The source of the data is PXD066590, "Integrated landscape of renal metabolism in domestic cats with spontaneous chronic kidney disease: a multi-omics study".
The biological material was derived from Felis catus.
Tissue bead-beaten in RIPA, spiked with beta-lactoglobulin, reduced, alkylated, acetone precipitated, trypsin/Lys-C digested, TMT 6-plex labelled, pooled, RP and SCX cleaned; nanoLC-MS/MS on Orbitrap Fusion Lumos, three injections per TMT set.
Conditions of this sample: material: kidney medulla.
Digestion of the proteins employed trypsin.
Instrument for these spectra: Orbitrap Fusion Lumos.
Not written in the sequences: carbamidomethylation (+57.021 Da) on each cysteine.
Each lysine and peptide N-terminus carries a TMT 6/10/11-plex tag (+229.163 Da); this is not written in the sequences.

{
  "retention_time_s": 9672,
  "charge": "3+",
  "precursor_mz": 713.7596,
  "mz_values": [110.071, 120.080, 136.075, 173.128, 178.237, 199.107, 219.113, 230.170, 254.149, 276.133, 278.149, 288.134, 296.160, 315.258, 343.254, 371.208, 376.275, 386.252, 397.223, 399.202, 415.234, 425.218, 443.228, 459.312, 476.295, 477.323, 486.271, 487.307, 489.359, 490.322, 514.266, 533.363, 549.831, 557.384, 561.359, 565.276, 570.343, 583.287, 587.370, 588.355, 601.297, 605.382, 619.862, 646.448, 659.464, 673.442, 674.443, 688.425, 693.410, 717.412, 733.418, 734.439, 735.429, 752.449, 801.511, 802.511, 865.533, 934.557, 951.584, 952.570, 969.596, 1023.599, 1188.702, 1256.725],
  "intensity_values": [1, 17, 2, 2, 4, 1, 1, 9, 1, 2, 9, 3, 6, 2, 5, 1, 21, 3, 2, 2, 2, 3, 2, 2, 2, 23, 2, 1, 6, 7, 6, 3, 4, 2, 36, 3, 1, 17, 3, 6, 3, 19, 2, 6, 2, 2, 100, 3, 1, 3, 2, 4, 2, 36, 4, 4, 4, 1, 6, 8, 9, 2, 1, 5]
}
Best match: IFAIPPTFASIFQTK
Chance of being right: 99%
Close rivals: -
Molecular formula: C99[13C]8H165N19[15N]2O24; Mass error: +1.1 ppm; Matched intensity: 81%; Bonds covered: 12 of 14; Protein match: Ig-like domain-containing protein (A0ABI7Y275); Residues: 202-216; Organism: Felis catus; Precursor neutral mass: 2138.257 Da; Residues whose order the peaks leave open: P5-T7
Assignments:
120.080 → immonium F
199.107 → PT internal
219.113 → FA internal
230.170 → cleaved tag
276.133 → FQ internal
278.149 → PPT-H2O internal
296.160 → PPT internal
315.258 → a1
343.254 → b1
376.275 → y1
443.228 → PPTF internal
459.312 → y2-H2O
477.323 → y2
490.322 → b2
514.266 → PPTFA internal
533.363 → a3
561.359 → b3
587.370 → y3-H2O
588.355 → y3-NH3
601.297 → PPTFAS internal
605.382 → y3
646.448 → a4
674.443 → b4
733.418 → y11^2
734.439 → y4-H2O
735.429 → y4-NH3
752.449 → y4
865.533 → y5
934.557 → y6-H2O
951.584 → b7-H2O
952.570 → y6
969.596 → b7
1023.599 → y7
1256.725 → b10-H2O